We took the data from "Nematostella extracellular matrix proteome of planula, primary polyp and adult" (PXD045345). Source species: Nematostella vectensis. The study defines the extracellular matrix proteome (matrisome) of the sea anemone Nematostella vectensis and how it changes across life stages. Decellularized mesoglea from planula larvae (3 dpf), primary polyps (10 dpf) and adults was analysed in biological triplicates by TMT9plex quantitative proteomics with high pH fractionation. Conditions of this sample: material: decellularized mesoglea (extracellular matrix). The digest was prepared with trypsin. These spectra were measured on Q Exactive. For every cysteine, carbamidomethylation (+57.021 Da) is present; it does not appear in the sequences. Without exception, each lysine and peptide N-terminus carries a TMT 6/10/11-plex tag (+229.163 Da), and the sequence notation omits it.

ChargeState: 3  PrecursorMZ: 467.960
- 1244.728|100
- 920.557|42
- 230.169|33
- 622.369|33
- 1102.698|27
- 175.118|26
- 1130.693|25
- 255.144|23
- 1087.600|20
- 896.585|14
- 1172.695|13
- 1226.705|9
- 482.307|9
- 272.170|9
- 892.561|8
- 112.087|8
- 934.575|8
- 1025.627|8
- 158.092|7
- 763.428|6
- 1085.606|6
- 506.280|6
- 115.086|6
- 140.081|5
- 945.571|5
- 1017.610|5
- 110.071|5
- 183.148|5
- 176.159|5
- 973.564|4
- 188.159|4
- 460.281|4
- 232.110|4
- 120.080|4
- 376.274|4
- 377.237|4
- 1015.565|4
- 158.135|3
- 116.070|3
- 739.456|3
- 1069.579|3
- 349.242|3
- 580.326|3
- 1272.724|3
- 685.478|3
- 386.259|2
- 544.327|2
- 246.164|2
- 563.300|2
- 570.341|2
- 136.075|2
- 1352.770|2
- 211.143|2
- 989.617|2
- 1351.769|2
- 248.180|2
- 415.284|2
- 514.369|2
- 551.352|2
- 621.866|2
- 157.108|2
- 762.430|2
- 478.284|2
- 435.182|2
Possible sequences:
1) FEGKPIPR (0.99)
Modified residues: only the fixed ones
Elemental formula: C60[13C]8H110N14[15N]2O15
Share of listed intensity explained: 48%
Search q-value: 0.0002
Residues the ladder does not order: none
Annotated peaks: 112.087 is R-NH3 immonium, 120.080 is F immonium, 157.108 is y1-H2O, 158.092 is y1-NH3, 175.118 is y1, 230.169 is tag ion, 255.144 is y2-NH3, 272.170 is y2, 349.242 is a1, 377.237 is b1, 478.284 is a2, 482.307 is y4, 506.280 is b2, 544.327 is int(EGK), 563.300 is b3, 892.561 is a4, 896.585 is y6, 920.557 is b4, 989.617 is a5, 1017.610 is b5, 1025.627 is y7, 1102.698 is a6, 1130.693 is b6